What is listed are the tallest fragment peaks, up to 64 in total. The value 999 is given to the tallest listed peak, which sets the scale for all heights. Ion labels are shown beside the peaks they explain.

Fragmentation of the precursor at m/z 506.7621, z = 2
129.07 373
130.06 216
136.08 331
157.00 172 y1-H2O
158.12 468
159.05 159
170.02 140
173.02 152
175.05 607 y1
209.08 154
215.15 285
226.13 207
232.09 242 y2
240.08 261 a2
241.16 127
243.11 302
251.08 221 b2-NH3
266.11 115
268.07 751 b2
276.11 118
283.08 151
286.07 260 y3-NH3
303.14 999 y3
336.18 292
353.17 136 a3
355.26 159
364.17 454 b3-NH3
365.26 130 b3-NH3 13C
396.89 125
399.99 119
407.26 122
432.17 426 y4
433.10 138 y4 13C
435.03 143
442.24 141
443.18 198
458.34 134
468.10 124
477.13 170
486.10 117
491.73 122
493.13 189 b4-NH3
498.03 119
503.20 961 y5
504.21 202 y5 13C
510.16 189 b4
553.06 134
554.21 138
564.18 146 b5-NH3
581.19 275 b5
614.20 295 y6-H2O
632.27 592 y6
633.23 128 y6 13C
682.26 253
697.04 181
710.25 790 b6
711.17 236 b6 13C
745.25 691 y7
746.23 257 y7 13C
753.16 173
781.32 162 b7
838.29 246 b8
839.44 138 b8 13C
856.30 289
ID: (-17.03)-QRLEAEAGR
Reliability: confident
PTMs: ammonia loss on the N-terminus | Chemical formula: C41H69N15O15 | Theoretical neutral mass: 1011.5098 Da | Bond coverage: 7 of 8 | Taxon: Rattus norvegicus

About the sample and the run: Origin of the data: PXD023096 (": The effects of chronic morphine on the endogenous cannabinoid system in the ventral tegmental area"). This one is from Rattus norvegicus. Recorded for this sample: strain: Sprague Dawley; material: ventral tegmental area tissue; extract: RIPA lysate, SDS-PAGE in-gel trypsin digest. Spectra were acquired on Orbitrap Fusion Lumos. The fragment scans are low resolution (about ±0.5 m/z).